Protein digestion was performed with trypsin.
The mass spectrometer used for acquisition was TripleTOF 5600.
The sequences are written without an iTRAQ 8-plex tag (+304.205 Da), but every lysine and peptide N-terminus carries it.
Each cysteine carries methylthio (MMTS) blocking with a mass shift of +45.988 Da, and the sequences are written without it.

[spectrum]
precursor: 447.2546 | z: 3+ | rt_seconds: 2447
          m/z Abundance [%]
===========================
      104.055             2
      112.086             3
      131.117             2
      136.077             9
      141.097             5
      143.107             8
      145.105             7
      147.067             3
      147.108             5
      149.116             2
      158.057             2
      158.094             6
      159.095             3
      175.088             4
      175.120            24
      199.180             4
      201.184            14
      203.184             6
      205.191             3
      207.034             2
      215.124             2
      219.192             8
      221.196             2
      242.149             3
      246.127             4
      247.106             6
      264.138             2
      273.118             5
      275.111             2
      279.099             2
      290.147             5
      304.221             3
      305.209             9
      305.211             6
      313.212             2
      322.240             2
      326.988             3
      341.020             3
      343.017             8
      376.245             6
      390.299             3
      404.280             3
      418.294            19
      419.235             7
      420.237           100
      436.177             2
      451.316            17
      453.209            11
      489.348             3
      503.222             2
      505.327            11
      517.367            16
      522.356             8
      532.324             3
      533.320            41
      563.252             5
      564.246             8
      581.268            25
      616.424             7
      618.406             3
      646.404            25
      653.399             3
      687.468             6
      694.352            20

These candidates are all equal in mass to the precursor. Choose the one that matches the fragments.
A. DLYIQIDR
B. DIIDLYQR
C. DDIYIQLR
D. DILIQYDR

Pick D, DILIQYDR.

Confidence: high
Annotation:
112.086 imm R-17
136.077 imm Y
158.094 y1-17
175.120 y1
242.149 internal IQ
273.118 y2-17
279.099 internal YD
290.147 y2
305.211 cleaved tag
420.237 b1
436.177 y3-17
453.209 y3
505.327 a2
533.320 b2
563.252 y4-18
564.246 y4-17
581.268 y4
618.406 a3
646.404 b3
694.352 y5